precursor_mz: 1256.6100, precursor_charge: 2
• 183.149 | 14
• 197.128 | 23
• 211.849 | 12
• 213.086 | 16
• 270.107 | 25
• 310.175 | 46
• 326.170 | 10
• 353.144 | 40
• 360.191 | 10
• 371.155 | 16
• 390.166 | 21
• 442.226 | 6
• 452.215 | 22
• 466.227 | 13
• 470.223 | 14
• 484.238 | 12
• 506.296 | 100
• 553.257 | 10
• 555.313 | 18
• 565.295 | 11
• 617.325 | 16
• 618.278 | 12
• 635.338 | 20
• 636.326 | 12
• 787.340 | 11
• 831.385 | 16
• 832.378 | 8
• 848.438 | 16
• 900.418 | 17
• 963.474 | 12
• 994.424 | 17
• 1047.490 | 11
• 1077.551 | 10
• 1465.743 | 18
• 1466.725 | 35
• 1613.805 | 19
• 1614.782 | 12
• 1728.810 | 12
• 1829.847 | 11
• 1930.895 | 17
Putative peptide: LPDGTVTTDFPYEIDNVEPVYK
Probability correct: 90%
Mods: none; Chemical formula: C115H170N24O39; Precursor error: -0.1 ppm; Matched intensity: 59%; Cleavages seen: 9 of 21; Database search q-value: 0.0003; Stretches of unproven order: L1-D3, G4-T5, V6-D9, P11-I14, N16-V17, P19-V20, Y21-K22
What each peak is: 183.149 is a_2, 197.128 is PV internal, 213.086 is PD internal, 270.107 is PDG internal, 310.175 is y_2, 326.170 is b_3, 360.191 is PVY internal, 371.155 is PDGT internal, 390.166 is PYE internal, 442.226 is IDNV internal, 466.227 is b_5-H2O, 470.223 is PDGTV internal, 484.238 is b_5, 506.296 is y_4, 565.295 is b_6-H2O, 617.325 is y_5-H2O, 618.278 is PYEID internal, 635.338 is y_5, 848.438 is y_7, 900.418 is b_9, 963.474 is y_8, 1047.490 is b_10

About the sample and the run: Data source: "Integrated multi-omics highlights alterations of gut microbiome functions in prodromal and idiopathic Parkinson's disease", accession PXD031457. Multi-omics study (metagenomics, metatranscriptomics, metabolomics and metaproteomics) of fecal microbiomes from people with Parkinson's disease, people with idiopathic REM sleep behaviour disorder (a prodrome of Parkinson's disease) and healthy controls. These runs are label-free metaproteomics of stool samples, aimed at functional differences of the gut microbiome between the groups. Conditions of this sample: organism: human gut metagenome; material: feces. Protease for the digest: trypsin. The experiment used Q Exactive HF as its mass spectrometer.